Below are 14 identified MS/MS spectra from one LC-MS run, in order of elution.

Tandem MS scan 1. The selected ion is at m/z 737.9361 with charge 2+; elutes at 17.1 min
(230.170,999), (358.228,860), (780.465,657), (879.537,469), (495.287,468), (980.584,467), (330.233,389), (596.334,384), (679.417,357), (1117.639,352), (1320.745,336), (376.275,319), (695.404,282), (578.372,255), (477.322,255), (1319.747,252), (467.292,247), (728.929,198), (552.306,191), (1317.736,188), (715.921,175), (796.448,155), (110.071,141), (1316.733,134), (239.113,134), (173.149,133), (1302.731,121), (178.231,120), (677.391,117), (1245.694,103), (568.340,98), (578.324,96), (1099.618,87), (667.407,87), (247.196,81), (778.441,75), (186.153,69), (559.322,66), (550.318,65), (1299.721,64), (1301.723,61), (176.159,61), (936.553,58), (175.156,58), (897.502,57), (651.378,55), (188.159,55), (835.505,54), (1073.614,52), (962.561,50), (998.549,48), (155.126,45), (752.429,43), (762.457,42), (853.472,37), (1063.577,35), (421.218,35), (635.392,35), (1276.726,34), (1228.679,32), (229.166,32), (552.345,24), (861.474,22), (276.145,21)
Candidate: [TMT6plex]-QHTVTTTTK[TMT6plex]
Est. probability: 0.99
Interpreted peaks: Imm-H = 110.071, tag ion = 230.170, int(HT) = 239.113, a1 = 330.233, b1 = 358.228, y1 = 376.275, a2 = 467.292, y2 = 477.322, b2 = 495.287, y8-H2O(2+) = 550.318, y8(2+) = 559.322, a3 = 568.340, b3-H2O = 578.324, y3 = 578.372, b3 = 596.334, a4 = 667.407, b4-H2O = 677.391, y4 = 679.417, b4 = 695.404, prec-H2O(2+) = 728.929, y5-H2O = 762.457, b5-H2O = 778.441, y5 = 780.465, b5 = 796.448, y6 = 879.537, b6 = 897.502, y7-H2O = 962.561, y7 = 980.584, b7 = 998.549, y8-H2O = 1099.618, y8 = 1117.639

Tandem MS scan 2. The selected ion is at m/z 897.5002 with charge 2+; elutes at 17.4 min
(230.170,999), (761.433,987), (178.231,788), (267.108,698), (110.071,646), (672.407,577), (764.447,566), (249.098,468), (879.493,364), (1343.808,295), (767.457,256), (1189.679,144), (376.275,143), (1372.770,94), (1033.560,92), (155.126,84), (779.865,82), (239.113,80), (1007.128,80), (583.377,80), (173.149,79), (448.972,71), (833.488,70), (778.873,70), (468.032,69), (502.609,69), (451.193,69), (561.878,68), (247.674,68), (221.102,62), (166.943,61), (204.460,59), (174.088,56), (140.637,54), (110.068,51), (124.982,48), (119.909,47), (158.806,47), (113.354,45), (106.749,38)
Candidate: [Acetyl]-SHPSPAGK[TMT6plex]PSNSK[TMT6plex]
Est. probability: 0.90
Interpreted peaks: Imm-H = 110.071, tag ion = 230.170, a2 = 239.113, b2-H2O = 249.098, b2 = 267.108, y1 = 376.275, b4 = 451.193, int(PAGK[TMT6plex]) = 583.377, y9(2+) = 672.407, y5 = 761.433, y11(2+) = 764.447, int(PSPAGK[TMT6plex]) = 767.457, b8 = 1033.560, y9 = 1343.808

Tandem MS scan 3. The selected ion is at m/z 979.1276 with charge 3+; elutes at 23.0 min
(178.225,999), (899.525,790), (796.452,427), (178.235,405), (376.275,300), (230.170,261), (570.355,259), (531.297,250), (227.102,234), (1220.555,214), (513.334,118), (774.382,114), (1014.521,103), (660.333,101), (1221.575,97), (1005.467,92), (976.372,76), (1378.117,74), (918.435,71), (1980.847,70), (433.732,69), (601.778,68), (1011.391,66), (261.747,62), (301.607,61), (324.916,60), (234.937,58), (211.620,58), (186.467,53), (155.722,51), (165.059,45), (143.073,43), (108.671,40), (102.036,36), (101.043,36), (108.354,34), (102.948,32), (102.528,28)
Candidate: [TMT6plex]-ATEENSGSQSPEVSSSDSMPEGHK[TMT6plex]
Est. probability: 0.90
Interpreted peaks: tag ion = 230.170, y1 = 376.275, y2 = 513.334, b3 = 531.297, y3 = 570.355, b4 = 660.333, b5 = 774.382, y5 = 796.452, b7 = 918.435, b8 = 1005.467, y7 = 1014.521, b10 = 1220.555

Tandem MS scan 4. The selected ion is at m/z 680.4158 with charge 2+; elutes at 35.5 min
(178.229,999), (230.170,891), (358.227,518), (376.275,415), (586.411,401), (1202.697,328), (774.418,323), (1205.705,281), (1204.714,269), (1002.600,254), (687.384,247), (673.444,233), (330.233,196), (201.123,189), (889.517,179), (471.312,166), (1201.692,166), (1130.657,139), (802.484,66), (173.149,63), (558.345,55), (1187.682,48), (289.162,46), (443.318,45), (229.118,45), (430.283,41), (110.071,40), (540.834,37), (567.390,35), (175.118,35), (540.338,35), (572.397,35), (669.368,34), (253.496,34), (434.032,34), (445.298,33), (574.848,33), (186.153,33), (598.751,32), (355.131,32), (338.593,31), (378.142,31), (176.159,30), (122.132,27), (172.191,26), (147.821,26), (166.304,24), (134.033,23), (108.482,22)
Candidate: [TMT6plex]-QLSESPLK[TMT6plex]
Est. probability: 0.99
Interpreted peaks: int(LS) = 201.123, tag ion = 230.170, a1 = 330.233, b1 = 358.227, y1 = 376.275, a2 = 443.318, b2 = 471.312, b3-H2O = 540.338, b3 = 558.345, y3 = 586.411, y4 = 673.444, b4 = 687.384, b5 = 774.418, y5 = 802.484, y6 = 889.517, y7 = 1002.600

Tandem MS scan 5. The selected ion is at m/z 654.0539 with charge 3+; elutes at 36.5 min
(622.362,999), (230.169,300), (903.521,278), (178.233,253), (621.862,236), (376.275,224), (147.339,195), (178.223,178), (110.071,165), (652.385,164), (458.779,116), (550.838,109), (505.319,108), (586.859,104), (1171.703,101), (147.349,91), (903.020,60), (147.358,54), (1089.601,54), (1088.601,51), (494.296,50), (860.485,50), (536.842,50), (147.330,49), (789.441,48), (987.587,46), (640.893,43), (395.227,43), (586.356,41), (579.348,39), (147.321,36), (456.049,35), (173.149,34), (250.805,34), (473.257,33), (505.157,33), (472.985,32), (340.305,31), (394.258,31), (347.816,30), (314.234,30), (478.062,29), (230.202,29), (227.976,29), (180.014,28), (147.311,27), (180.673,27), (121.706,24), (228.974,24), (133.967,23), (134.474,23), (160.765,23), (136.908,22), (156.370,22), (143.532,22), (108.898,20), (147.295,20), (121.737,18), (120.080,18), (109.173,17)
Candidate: [TMT6plex]-AK[TMT6plex]EEALAHFEK[TMT6plex]
Est. probability: 0.99
Interpreted peaks: Imm-H = 110.071, Imm-F = 120.080, tag ion = 230.169, y1 = 376.275, b3(2+) = 394.258, y4(2+) = 395.227, b4(2+) = 458.779, b5(2+) = 494.296, y2 = 505.319, b6(2+) = 550.838, b7(2+) = 586.356, y3 = 652.385, y4 = 789.441, y5 = 860.485, b5 = 987.587, b7 = 1171.703

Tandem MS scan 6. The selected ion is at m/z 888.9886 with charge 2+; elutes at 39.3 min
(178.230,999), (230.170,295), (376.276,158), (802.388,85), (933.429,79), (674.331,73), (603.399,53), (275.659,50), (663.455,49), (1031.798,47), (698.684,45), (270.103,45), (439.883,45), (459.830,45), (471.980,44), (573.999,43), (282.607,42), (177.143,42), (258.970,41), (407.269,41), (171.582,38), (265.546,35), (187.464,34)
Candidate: [TMT6plex]-DGTGNQMLQNIK[TMT6plex]
Est. probability: 0.90
Interpreted peaks: tag ion = 230.170, y1 = 376.276, y3 = 603.399, b5 = 674.331, b6 = 802.388, b7 = 933.429

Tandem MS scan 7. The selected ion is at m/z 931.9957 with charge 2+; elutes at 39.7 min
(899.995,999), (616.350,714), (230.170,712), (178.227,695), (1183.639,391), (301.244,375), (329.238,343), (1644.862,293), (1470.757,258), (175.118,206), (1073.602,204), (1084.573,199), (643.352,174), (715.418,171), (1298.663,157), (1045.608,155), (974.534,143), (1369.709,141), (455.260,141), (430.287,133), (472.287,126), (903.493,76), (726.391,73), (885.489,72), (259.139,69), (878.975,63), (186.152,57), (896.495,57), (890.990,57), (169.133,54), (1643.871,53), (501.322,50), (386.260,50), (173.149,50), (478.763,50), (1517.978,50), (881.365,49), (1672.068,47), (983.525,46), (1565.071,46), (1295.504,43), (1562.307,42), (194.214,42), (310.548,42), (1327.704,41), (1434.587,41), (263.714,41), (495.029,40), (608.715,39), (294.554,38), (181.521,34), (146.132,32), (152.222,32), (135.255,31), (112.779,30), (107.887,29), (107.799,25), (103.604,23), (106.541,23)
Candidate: [TMT6plex]-VTADVTSAVM[Oxidation]GNPVTR
Est. probability: 0.99
Interpreted peaks: y1 = 175.118, tag ion = 230.170, y2-NH3 = 259.139, a1 = 301.244, b1 = 329.238, b2 = 430.287, y4-NH3 = 455.260, y4 = 472.287, b3 = 501.322, b4 = 616.350, y6 = 643.352, b5 = 715.418, y7-CH4SO = 726.391, b7-H2O = 885.489, y9-CH4SO = 896.495, prec-CH4SO(2+) = 899.995, b7 = 903.493, b8 = 974.534, y10-CH4SO = 983.525, a9 = 1045.608, b9 = 1073.602, y11-CH4SO = 1084.573, y12-CH4SO = 1183.639, y13-CH4SO = 1298.663, b12-CH4SO = 1327.704, y14-CH4SO = 1369.709, y15-CH4SO = 1470.757

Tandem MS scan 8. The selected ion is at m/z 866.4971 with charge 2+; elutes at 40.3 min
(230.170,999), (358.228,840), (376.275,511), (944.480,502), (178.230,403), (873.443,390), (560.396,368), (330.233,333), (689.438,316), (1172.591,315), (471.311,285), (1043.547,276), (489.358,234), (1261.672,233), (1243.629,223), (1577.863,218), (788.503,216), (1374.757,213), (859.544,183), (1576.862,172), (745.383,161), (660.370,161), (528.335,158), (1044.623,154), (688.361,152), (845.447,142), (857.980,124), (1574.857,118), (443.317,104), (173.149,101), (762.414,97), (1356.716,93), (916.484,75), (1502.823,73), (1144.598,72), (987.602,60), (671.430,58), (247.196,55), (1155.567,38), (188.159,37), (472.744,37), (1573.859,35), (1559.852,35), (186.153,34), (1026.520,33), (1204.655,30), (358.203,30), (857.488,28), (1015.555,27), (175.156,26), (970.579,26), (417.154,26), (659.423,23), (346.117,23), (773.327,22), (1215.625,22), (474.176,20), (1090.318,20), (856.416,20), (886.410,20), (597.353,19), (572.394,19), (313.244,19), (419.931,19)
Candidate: [TMT6plex]-QLGC[Carbamidomethyl]GQAVEALK[TMT6plex]
Est. probability: 0.99
Interpreted peaks: tag ion = 230.170, a1 = 330.233, int(C[Carbamidomethyl]GQ) = 346.117, b1 = 358.228, y1 = 376.275, int(C[Carbamidomethyl]GQA) = 417.154, a2 = 443.317, b2 = 471.311, y2 = 489.358, b3 = 528.335, y3 = 560.396, a4 = 660.370, y4-H2O = 671.430, b4 = 688.361, y4 = 689.438, b5 = 745.383, y5 = 788.503, a6 = 845.447, b6-NH3 = 856.416, prec-H2O(2+) = 857.488, prec-NH3(2+) = 857.980, y6 = 859.544, b6 = 873.443, a7 = 916.484, b7 = 944.480, y7-NH3 = 970.579, y7 = 987.602, a8 = 1015.555, b8-NH3 = 1026.520, b8 = 1043.547, y8 = 1044.623, a9 = 1144.598, b9-NH3 = 1155.567, b9 = 1172.591, y9 = 1204.655, a10 = 1215.625, b10 = 1243.629, y10 = 1261.672, b11 = 1356.716, y11 = 1374.757

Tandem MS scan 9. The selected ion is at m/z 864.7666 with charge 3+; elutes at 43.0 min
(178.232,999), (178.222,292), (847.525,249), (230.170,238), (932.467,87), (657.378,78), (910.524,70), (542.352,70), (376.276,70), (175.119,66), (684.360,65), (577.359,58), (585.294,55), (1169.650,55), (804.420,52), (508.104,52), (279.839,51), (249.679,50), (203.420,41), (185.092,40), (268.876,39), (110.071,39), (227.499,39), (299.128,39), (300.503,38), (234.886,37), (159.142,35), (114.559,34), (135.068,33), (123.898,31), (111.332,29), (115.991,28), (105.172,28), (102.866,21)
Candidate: [TMT6plex]-QIADM[Oxidation]AGC[Carbamidomethyl]ETTTSAIIVHC[Carbamidomethyl]LR
Est. probability: 0.90
Interpreted peaks: Imm-H = 110.071, y1 = 175.119, tag ion = 230.170, b3 = 542.352, y4 = 585.294, b4 = 657.378, y5 = 684.360, b5 = 804.420, y7 = 910.524, b7 = 932.467, y10 = 1169.650

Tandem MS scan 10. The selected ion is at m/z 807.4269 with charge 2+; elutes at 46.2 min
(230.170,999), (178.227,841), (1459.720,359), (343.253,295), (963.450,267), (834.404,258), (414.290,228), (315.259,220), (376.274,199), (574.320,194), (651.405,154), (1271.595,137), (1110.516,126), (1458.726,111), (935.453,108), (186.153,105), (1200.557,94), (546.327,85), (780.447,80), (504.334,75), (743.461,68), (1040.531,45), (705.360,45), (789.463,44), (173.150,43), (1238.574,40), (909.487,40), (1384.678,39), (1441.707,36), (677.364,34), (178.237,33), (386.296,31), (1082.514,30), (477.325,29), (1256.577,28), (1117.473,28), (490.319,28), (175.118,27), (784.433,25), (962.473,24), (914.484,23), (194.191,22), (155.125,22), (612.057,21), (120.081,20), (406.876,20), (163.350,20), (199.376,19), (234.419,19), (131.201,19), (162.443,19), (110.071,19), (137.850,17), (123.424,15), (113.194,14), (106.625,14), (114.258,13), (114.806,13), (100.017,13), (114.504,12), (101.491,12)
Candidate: [TMT6plex]-LAC[Carbamidomethyl]MEEFQK[TMT6plex]
Est. probability: 0.99
Interpreted peaks: Imm-F = 120.081, tag ion = 230.170, a1 = 315.259, b1 = 343.253, y1 = 376.274, a2 = 386.296, b2 = 414.290, y2 = 504.334, a3 = 546.327, b3 = 574.320, y3 = 651.405, a4 = 677.364, b4 = 705.360, y4 = 780.447, b5 = 834.404, y5 = 909.487, a6 = 935.453, b6 = 963.450, y6 = 1040.531, a7 = 1082.514, b7 = 1110.516, y7 = 1200.557, b8 = 1238.574, y8 = 1271.595

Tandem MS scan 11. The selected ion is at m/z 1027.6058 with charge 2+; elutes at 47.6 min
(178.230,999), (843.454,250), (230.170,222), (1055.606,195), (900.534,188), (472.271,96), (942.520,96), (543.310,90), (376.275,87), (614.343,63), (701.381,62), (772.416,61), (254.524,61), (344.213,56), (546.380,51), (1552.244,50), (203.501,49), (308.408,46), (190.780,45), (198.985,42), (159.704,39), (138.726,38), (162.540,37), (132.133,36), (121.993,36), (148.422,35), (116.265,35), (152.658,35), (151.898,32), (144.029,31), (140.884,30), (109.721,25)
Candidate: [TMT6plex]-NQAASAAVLVPDAAAVK[TMT6plex]
Est. probability: 0.99
Interpreted peaks: tag ion = 230.170, b1 = 344.213, y1 = 376.275, b2 = 472.271, b3 = 543.310, y3 = 546.380, b4 = 614.343, b5 = 701.381, b6 = 772.416, b7 = 843.454, y7 = 900.534, b8 = 942.520, b9 = 1055.606

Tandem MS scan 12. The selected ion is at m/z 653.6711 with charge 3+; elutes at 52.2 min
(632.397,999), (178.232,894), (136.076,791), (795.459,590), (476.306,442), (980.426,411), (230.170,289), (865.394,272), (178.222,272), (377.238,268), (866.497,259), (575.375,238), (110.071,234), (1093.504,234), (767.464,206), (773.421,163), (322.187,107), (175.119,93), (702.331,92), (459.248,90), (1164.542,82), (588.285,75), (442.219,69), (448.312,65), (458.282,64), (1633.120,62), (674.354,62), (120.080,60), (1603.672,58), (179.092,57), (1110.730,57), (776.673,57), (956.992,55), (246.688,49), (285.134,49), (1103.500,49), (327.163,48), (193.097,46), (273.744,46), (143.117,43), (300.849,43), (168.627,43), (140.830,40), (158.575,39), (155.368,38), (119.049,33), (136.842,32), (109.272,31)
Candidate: [TMT6plex]-FVVGYALDYNEHFR
Est. probability: 0.99
Interpreted peaks: Imm-H = 110.071, Imm-F = 120.080, Imm-Y = 136.076, y1 = 175.119, tag ion = 230.170, int(HF) = 285.134, y2 = 322.187, b1 = 377.238, y3-NH3 = 442.219, a2 = 448.312, y3 = 459.248, b2 = 476.306, b3 = 575.375, y4 = 588.285, b4 = 632.397, y5 = 702.331, a5 = 767.464, b5 = 795.459, y6 = 865.394, b6 = 866.497, y7 = 980.426, y8 = 1093.504, y9 = 1164.542

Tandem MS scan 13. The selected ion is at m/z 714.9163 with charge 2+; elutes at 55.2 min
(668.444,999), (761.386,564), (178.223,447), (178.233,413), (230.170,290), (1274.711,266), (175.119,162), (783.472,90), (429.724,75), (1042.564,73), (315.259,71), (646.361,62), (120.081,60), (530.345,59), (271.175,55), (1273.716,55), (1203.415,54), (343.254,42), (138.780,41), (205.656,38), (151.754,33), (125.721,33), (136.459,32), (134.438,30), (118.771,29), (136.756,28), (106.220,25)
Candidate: [TMT6plex]-LTSDDPLAVLR
Est. probability: 0.99
Interpreted peaks: y1 = 175.119, tag ion = 230.170, y2-NH3 = 271.175, a1 = 315.259, b1 = 343.254, b4 = 646.361, y6 = 668.444, b5 = 761.386, y7 = 783.472, b8 = 1042.564

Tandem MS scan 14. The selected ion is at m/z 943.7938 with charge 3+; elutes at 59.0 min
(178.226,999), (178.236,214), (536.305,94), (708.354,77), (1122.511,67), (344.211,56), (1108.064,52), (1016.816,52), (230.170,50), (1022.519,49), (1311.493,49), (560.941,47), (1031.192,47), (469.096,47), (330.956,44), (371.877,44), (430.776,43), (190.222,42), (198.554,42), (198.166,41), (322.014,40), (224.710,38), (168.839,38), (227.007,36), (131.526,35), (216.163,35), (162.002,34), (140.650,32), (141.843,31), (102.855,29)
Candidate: [TMT6plex]-NLQTC[Carbamidomethyl]M[Oxidation]EVLEALC[Carbamidomethyl]GGSLGDC[Carbamidomethyl]K[TMT6plex]
Est. probability: 0.90
Interpreted peaks: tag ion = 230.170, b1 = 344.211, y2 = 536.305, y4 = 708.354, y8 = 1022.519, b7 = 1122.511

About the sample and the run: The sample material stems from Rattus norvegicus. Thermal proteome profiling is applied to tissues from animals dosed with the histone deacetylase inhibitor panobinostat, and to whole blood, to map proteome-wide thermal stability and organ-specific target and off-target engagement. Samples heated across a temperature range are multiplexed with TMT10 labels, so each run holds several temperature points. Peptides were produced with trypsin as the protease. Recorded with HCD fragmentation (instrument: Q Exactive).